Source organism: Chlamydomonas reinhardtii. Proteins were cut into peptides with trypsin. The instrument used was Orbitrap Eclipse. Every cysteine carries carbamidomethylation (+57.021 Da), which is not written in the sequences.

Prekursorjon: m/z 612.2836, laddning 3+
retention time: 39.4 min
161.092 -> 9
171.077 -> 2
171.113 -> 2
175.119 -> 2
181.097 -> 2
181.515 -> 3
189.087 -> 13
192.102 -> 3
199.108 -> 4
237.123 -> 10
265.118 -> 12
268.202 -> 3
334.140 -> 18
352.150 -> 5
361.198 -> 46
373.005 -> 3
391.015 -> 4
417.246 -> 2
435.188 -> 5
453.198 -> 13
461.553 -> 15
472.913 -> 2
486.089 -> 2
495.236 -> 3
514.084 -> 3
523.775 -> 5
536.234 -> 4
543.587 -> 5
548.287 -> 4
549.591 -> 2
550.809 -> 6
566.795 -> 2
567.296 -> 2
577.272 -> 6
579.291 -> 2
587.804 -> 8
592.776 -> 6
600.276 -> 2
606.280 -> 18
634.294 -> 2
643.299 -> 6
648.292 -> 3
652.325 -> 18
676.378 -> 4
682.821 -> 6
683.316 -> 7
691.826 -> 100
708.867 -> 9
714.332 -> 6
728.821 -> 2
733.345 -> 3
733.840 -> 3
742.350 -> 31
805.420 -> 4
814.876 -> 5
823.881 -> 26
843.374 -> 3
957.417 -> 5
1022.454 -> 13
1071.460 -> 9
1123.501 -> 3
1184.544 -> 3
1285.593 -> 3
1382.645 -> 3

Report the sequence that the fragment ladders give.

For the precursor at m/z 612.2836 in charge state 3+, the neutral mass is 1833.829 Da.

y-ion ladder, read starting at the C-terminus, from H2O plus a proton (19.018):
y1 175.119: +156.101 = R
y2 361.198: +186.079 = W
y4 577.272: +216.074 = a gap consistent with D + T, or E + S
y5 714.332: +137.060 = H
y6 843.374: +129.042 = E
y7 957.417: +114.043 = N
y8 1071.460: +114.043 = N
y9 1184.544: +113.084 = L/I
y10 1285.593: +101.049 = T
y11 1382.645: +97.052 = P
Beyond the last y ion, up to the whole peptide (MH+): 452.19 = an unassigned stretch

b series, N-terminal residue first, counted from a proton (1.007):
b2 189.087: +188.080 = a gap consistent with G + M, or S + T
b3 352.150: +163.063 = Y
b4 453.198: +101.048 = T

Reading, N- to C-terminus: (188.080 Da)YTPTLNNEH(216.074 Da)WR (unresolved stretches are given as masses). Any L could be I.

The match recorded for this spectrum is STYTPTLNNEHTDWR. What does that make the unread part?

Gap 188.080 -> ST (188.080)
Gap 216.074 -> TD (216.075)
Peptide mass: 1833.828 Da (calculated).

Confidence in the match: 0.99
Marked peaks:
161.092  a2
171.077  b2-H2O
171.113  internal TP-CO
175.119  y1
181.097  internal TP-H2O
189.087  b2
199.108  internal TP
237.123  internal TY-CO
265.118  internal TY
334.140  b3-H2O
352.150  b3
361.198  y2
435.188  b4-H2O
453.198  b4
495.236  y12 3+
536.234  y8 2+
549.591  y13 3+
577.272  y4
592.776  y9 2+
606.280  precursor-H2O 3+
634.294  y10-H2O 2+
643.299  y10 2+
682.821  y11-H2O 2+
683.316  y11-NH3 2+
691.826  y11 2+
714.332  y5
728.821  b13-H2O 2+
733.345  y12-H2O 2+
733.840  y12-NH3 2+
742.350  y12 2+
814.876  y13-H2O 2+
823.881  y13 2+
843.374  y6
957.417  y7
1071.460  y8
1184.544  y9
1285.593  y10
1382.645  y11